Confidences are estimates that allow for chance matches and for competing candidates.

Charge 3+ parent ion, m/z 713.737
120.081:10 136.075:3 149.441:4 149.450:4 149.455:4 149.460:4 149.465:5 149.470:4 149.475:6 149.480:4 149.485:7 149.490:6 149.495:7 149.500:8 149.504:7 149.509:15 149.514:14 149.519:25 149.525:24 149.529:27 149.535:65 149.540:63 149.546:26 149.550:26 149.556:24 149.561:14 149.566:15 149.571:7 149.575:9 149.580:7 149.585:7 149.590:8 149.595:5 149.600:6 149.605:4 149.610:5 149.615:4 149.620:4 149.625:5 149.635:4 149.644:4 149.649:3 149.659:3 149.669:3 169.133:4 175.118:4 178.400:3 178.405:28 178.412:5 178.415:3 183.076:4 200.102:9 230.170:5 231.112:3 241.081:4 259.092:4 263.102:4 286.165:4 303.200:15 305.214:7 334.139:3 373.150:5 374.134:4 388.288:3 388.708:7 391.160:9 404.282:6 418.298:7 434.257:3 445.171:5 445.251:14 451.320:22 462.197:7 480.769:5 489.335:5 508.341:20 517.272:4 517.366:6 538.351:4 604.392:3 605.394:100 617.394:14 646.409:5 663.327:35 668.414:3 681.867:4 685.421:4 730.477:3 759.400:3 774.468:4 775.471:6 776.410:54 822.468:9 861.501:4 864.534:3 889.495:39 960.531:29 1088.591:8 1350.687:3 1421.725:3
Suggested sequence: [TMTpro]-ENDLLAQFDAIPGK[TMTpro]
Probability: 0.99
Modified residues: a TMTpro tag on the N-terminus and a TMTpro tag on K14
Molecular formula: C84[13C]14H157N19[15N]4O29
Explained intensity: 34%
From protein: MORC family CW-type zinc finger protein 4 (MORC4, Q8TE76)
Organism: Homo sapiens
Precursor neutral mass: 2138.189 Da
Marked peaks: 120.081 is immonium F | 303.200 is y3²⁺ | 305.214 is whole tag | 334.139 is int. FDA | 391.160 is int. QFD | 434.257 is b1 | 451.320 is y1 | 462.197 is int. AQFD | 508.341 is y2 | 605.394 is y3 | 663.327 is b3 | 776.410 is b4 | 861.501 is a5 | 889.495 is b5 | 960.531 is b6 | 1088.591 is b7 | 1350.687 is b9 | 1421.725 is b10

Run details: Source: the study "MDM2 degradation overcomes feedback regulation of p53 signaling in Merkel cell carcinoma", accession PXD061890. Sample source (organism): Homo sapiens. Protease used: trypsin. Acquired on Orbitrap Fusion Lumos with HCD.